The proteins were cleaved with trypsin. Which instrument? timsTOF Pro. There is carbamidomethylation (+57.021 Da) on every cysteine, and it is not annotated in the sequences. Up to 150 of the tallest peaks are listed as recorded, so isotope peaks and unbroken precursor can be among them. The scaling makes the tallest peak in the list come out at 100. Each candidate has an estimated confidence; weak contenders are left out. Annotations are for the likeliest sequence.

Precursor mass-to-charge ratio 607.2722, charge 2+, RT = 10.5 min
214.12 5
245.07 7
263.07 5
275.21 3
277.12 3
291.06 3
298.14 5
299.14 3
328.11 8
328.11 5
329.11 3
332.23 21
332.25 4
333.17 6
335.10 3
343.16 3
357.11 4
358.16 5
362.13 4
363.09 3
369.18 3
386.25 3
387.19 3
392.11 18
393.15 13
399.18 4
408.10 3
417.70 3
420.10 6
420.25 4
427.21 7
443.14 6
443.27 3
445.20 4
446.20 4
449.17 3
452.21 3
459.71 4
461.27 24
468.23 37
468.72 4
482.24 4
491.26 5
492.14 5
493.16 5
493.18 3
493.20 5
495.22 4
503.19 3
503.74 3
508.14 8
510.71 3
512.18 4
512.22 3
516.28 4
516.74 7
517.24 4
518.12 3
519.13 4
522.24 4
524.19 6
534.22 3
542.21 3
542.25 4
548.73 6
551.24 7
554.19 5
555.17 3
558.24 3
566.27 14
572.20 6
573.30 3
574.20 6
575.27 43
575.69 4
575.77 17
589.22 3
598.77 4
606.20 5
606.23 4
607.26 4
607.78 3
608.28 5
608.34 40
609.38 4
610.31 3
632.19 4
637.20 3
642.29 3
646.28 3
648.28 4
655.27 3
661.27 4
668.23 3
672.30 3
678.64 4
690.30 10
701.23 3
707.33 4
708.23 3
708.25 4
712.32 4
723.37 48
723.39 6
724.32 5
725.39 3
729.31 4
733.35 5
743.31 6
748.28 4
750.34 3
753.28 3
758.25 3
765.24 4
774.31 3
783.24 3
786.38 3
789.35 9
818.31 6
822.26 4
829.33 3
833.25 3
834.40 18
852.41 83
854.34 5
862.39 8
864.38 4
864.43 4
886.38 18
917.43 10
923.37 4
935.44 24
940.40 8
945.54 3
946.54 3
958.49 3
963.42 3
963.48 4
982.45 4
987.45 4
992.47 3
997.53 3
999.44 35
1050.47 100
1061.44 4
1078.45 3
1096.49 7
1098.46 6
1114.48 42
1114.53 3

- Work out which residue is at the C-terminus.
  Lysine, K.

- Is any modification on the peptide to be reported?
  Yes. The peptide carries the following: oxidation on M3.

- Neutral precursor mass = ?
  1212.530 Da, from (m/z − 1.00728) × 2.

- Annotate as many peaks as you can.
  275.21 y2, 332.23 y3, 362.13 b3, 392.11 DM[Oxidation]E internal, 417.70 y7-18(2+), 449.17 DFEG internal, 461.27 y4, 534.22 b9(2+), 542.21 b5-64, 548.73 y9-18(2+), 575.27 prec-64(2+), 575.77 prec-64(2+) iso1, 598.77 prec-17(2+), 723.37 y6, 753.28 b6, 834.40 y7-18, 852.41 y7, 935.44 y8-64, 999.44 y8, 1050.47 y9-64, 1114.48 y9

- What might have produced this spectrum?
  VDM[Oxidation]EDFEGKK
Confidence: 99%

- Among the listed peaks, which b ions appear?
  b3, b6 and b9.

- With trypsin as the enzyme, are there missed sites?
  It contains 1, located after K9.